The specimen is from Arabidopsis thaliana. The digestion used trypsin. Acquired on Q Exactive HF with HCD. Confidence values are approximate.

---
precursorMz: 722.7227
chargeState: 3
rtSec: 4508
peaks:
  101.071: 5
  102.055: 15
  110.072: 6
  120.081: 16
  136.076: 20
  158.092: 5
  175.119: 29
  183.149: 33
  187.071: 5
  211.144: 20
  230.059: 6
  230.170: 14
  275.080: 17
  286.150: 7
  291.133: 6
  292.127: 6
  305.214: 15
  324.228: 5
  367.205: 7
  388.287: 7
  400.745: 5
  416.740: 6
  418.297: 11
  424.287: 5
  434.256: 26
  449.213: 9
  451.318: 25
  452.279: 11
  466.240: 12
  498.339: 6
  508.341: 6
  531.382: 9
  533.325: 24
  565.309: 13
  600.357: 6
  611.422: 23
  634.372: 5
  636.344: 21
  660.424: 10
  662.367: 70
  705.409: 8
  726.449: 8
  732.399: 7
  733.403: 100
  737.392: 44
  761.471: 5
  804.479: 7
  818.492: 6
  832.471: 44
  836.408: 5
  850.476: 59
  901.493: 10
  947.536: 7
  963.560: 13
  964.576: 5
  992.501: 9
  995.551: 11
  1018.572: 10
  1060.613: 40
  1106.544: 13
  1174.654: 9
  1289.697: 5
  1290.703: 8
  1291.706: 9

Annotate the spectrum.
733.40: b4; 662.37: b3; 850.48: y7; 832.47: b5; 737.39: y6; 1060.61: y9; 183.15: PI-CO internal; 175.12: y1; 434.26: b1; 533.33: b2; 636.34: y5; 211.14: PI internal; 136.08: imm Y; 275.08: C(cam)N internal; 305.21: whole tag; 102.06: imm E; 963.56: y8; 1106.54: b7; 565.31: y4; 466.24: y3; 992.50: b6; 1174.65: y10; 449.21: y3-NH3; 705.41: a4; 286.15: y2-NH3; 804.48: a5; 416.74: y7-H2O²⁺; 292.13: YQ internal; 634.37: a3; 324.23: PII internal; 101.07: imm Q; 158.09: y1-NH3

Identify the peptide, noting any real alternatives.
1. (tmtpro)-EVEAVC(cam)NPIITAVYQR, firm, 99%